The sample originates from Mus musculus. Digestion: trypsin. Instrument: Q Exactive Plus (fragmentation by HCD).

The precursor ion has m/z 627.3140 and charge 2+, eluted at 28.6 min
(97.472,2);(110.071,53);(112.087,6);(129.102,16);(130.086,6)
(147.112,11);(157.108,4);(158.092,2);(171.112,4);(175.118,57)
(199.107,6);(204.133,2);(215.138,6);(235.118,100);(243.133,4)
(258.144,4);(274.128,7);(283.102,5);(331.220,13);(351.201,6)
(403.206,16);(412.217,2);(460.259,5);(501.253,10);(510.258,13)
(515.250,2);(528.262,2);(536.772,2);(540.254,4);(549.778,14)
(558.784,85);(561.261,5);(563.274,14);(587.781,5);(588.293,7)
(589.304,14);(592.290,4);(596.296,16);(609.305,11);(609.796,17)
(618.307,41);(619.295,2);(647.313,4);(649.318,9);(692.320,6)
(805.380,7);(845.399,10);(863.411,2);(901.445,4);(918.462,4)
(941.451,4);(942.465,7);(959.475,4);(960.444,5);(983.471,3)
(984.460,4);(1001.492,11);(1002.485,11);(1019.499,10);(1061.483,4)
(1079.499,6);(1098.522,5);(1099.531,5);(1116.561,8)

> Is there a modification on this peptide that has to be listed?
No, none to report.

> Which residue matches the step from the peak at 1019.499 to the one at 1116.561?
For a gap of 97.062, the match is proline (P), with residue mass 97.053.

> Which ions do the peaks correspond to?
H immonium (110.071); R-NH3 immonium (112.087); y1-H2O (157.108); y1-NH3 (158.092); internal PT-CO (171.112); y1 (175.118); internal PT (199.107); internal TI (215.138); b2 (235.118); y2 (331.220); y3 (460.259); y8-H2O^2 (501.253); y8^2 (510.258); internal PTITD (528.262); b9^2 (540.254); y9-H2O^2 (549.778); y9^2 (558.784); y4 (589.304); precursor-H2O^2 (618.307); b6-H2O (647.313); y6 (805.380); y7 (918.462); y8-H2O (1001.492); y8-NH3 (1002.485); y8 (1019.499); b9 (1079.499); y9-NH3 (1099.531); y9 (1116.561)

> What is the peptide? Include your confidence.
HPTITDEERR (99%)

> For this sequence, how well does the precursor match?
Referenced to the computed m/z of 627.3153, the error is -2.0 ppm.

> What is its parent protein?
Vesicular glutamate transporter 2 (Slc17a6, Q8BLE7), residues 271 to 280.

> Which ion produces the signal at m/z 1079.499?
The identity of the m/z 1079.499 peak is b9: the first 9 residues (HPTITDEER), charge 1+.

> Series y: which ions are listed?
y1, y2, y3, y4, y6, y7, y8 and y9.